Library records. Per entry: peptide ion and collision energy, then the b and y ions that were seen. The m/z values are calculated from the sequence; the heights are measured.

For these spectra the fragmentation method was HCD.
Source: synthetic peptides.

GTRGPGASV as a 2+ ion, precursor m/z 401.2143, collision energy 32
(118.086 565) (y(1))
(159.076 65) (b(2))
(205.118 706) (y(2))
(235.130 11) (b(5) 2+)
(263.640 33) (b(6) 2+)
(276.155 65) (y(3))
(299.159 54) (b(7) 2+)
(315.178 174) (b(3))
(342.675 87) (b(8) 2+)
(372.199 98) (b(4))
(469.252 54) (b(5))
(526.273 423) (b(6))
(597.310 999) (b(7))
(643.352 65) (y(7))
(684.342 565) (b(8))

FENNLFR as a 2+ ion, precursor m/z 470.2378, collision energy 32
(175.119 150) (y(1))
(277.118 180) (b(2))
(322.187 160) (y(2))
(435.271 100) (y(3))
(549.314 160) (y(4))
(663.357 999) (y(5))
(792.400 559) (y(6))

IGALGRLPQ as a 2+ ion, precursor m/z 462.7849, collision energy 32
(147.076 60) (y(1))
(171.113 410) (b(2))
(242.150 250) (b(3))
(244.129 220) (y(2))
(342.214 40) (y(6) 2+)
(357.213 30) (y(3))
(513.314 30) (y(4))
(568.357 130) (b(6))
(570.336 629) (y(5))
(681.441 50) (b(7))
(683.420 370) (y(6))
(754.457 290) (y(7))
(811.478 999) (y(8))

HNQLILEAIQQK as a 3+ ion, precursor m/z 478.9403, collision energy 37
(147.113 150) (y(1))
(252.109 280) (b(2))
(258.661 10) (y(4) 2+)
(275.171 120) (y(2))
(294.179 20) (y(5) 2+)
(380.168 689) (b(3))
(403.230 130) (y(3))
(493.252 999) (b(4))
(516.314 160) (y(4))
(587.351 290) (y(5))
(606.336 410) (b(5))
(716.394 260) (y(6))
(719.420 70) (b(6))
(829.478 140) (y(7))
(848.462 60) (b(7))
(919.500 50) (b(8))

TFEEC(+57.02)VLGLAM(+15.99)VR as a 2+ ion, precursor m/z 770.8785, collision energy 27
(175.119 170) (y(1))
(249.123 310) (b(2))
(274.187 60) (y(2))
(378.166 180) (b(3))
(421.223 130) (y(3))
(492.260 360) (y(4))
(507.209 130) (b(4))
(517.778 10) (y(9) 2+)
(605.344 150) (y(5))
(646.820 10) (y(11) 2+)
(662.365 999) (y(6))
(667.239 80) (b(5))
(766.308 100) (b(6))
(775.449 709) (y(7))
(874.518 220) (y(8))
(879.392 50) (b(7))
(936.413 30) (b(8))
(1034.549 270) (y(9))
(1049.497 20) (b(9))
(1163.591 180) (y(10))
(1292.634 150) (y(11))

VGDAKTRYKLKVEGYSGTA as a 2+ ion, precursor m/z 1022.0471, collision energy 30
(272.124 116) (b(3))
(471.256 130) (b(5))
(555.241 145) (y(6))
(630.875 72) (b(11) 2+)
(680.409 87) (b(12) 2+)
(684.284 217) (y(7))
(728.405 145) (b(7))
(744.930 362) (b(13) 2+)
(773.441 159) (b(14) 2+)
(850.970 101) (y(15) 2+)
(854.973 999) (b(15) 2+)
(886.489 637) (y(16) 2+)
(898.489 594) (b(16) 2+)
(911.447 362) (y(9))
(926.999 304) (b(17) 2+)
(944.002 101) (y(17) 2+)
(977.523 449) (b(18) 2+)
(1019.563 203) (b(9))
(1024.531 145) (y(10))
(1132.647 261) (b(10))
(1260.742 405) (b(11))
(1359.811 261) (b(12))
(1488.853 232) (b(13))

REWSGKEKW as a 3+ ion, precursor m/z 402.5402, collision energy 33
(205.097 447) (y(1))
(236.619 53) (b(3) 2+)
(280.135 53) (b(4) 2+)
(286.151 999) (b(2))
(295.668 66) (y(4) 2+)
(324.179 158) (y(5) 2+)
(333.192 460) (y(2))
(367.695 105) (y(6) 2+)
(437.214 408) (b(7) 2+)
(462.235 289) (y(3))
(472.230 579) (b(3))
(501.262 592) (b(8) 2+)
(559.262 368) (b(4))
(590.330 131) (y(4))
(616.284 776) (b(5))
(647.351 342) (y(5))
(734.383 210) (y(6))
(744.379 592) (b(6))
(873.421 460) (b(7))

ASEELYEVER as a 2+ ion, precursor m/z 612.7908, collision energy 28
(159.076 130) (b(2))
(175.119 80) (y(1))
(288.119 70) (b(3))
(304.162 110) (y(2))
(348.172 20) (y(5) 2+)
(403.230 180) (y(3))
(404.714 20) (y(6) 2+)
(417.162 180) (b(4))
(530.246 80) (b(5))
(532.273 400) (y(4))
(533.756 20) (y(8) 2+)
(577.272 20) (y(9) 2+)
(693.309 20) (b(6))
(695.336 999) (y(5))
(808.420 519) (y(6))
(937.463 350) (y(7))
(1066.505 150) (y(8))
(1153.537 30) (y(9))